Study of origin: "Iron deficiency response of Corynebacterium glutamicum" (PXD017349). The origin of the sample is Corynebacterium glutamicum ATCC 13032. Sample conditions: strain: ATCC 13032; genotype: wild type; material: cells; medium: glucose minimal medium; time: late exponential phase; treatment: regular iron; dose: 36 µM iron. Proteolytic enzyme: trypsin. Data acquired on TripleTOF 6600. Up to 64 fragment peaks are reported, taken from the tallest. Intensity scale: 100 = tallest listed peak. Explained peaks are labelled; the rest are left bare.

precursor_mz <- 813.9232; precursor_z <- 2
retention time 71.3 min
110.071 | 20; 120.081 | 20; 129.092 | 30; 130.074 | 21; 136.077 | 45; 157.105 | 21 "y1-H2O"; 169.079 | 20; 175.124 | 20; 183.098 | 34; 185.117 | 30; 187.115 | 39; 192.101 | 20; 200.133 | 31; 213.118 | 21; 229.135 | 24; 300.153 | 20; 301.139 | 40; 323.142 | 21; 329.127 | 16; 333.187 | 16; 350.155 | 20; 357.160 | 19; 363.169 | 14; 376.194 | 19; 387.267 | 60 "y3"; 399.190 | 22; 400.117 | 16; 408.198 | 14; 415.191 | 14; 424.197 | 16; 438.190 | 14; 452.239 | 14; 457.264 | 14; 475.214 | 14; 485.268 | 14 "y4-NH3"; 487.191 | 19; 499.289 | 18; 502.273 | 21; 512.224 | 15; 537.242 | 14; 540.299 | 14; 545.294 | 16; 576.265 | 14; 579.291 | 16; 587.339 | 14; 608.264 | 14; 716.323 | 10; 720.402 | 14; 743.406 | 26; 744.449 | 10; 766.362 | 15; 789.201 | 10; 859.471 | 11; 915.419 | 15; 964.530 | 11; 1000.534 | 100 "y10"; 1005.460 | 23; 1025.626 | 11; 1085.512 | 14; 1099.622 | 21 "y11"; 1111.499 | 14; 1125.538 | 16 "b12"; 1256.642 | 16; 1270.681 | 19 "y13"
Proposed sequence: LNEGNVGAEAVADVLR (confidence 90%)
Mods: none
Bond coverage: 5 of 15
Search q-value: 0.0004
Species: Corynebacterium glutamicum
Order not fixed by the main ion series: L1-E3, G4-N5, G7-A12, V14-R16